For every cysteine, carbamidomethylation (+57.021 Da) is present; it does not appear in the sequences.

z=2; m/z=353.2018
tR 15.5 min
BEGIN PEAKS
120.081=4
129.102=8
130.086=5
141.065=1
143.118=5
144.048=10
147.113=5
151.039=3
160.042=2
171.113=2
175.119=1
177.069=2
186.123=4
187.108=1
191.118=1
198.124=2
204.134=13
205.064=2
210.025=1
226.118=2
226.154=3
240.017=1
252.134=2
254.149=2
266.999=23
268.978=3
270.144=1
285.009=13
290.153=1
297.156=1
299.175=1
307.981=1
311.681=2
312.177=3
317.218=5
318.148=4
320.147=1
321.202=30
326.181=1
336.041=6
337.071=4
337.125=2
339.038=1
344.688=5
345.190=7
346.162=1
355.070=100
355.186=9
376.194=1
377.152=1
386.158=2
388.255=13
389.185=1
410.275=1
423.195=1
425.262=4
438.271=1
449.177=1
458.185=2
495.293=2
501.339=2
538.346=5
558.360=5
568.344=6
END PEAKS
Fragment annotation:
y1 +K: 147.113
y2 +G: 204.134
y3 +L: 317.218
y4 +A: 388.255
y5 +I: 501.339
y6 +G: 558.360
b2 +M[Oxidation]G: 205.064
b3 +I: 318.148
b4 +A: 389.185
y1-18: 129.102
y1-17: 130.086
y2-18: 186.123
y2-17: 187.108
b2-64: 141.065
b3-64: 254.149
b5-64: 438.271
b6-64: 495.293
a2: 177.069
a3: 290.153
p-64^2: 321.202
p-17^2: 344.688
Assignment: M[Oxidation]GIALGK
Confidence: 99%
Modifications: oxidation on M1
Formula: C30H56N8O9S
Matched intensity: 32%
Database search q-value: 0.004
Residues whose order the peaks leave open: none

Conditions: Protein digestion was performed with trypsin. The mass spectrometer used for acquisition was Orbitrap Astral.